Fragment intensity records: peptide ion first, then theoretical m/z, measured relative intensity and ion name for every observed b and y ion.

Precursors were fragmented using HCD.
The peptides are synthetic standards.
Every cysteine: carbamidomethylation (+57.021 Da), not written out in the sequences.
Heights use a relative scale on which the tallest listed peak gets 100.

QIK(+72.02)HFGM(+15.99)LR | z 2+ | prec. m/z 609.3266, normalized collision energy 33
776.387(100) [y6]
639.328(90) [y5]
492.260(66) [y4]
976.503(63) [y7]
388.697(59) [y6 2+]
488.755(51) [y7 2+]
175.119(35) [y1]
442.266(24) [b3]
242.150(21) [b2]
545.297(14) [y8 2+]
288.203(12) [y2]
579.325(5) [b4]
435.238(5) [y3]
1089.587(5) [y8]
783.415(4) [b6]
726.393(2) [b5]
1043.534(2) [b8]

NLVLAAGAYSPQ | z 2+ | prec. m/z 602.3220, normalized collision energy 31
244.129(100) [y2]
228.134(29) [b2]
327.203(26) [b3]
331.161(19) [y3]
147.076(17) [y1]
511.324(6) [b5]
494.225(5) [y4]
440.287(4) [b4]
693.320(4) [y7]
877.441(3) [y9]
873.483(3) [b9]
764.357(2) [y8]
622.283(2) [y6]
639.382(1) [b7]
710.420(1) [b8]
582.361(1) [b6]
960.515(1) [b10]

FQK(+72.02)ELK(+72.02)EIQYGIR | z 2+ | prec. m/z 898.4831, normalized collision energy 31
878.473(100) [y7]
1191.673(93) [y9]
1078.589(64) [y8]
1320.716(64) [y10]
476.250(60) [b3]
276.134(57) [b2]
175.119(46) [y1]
636.346(45) [y5]
508.288(42) [y4]
749.430(36) [y6]
1520.832(32) [y11]
345.224(30) [y3]
605.293(16) [b4]
718.377(14) [b5]
288.203(11) [y2]
1288.678(3) [b9]
596.340(3) [y9 2+]
1047.536(3) [b7]
824.949(3) [y12 2+]
760.920(2) [y11 2+]
539.798(1) [y8 2+]
1451.742(1) [b10]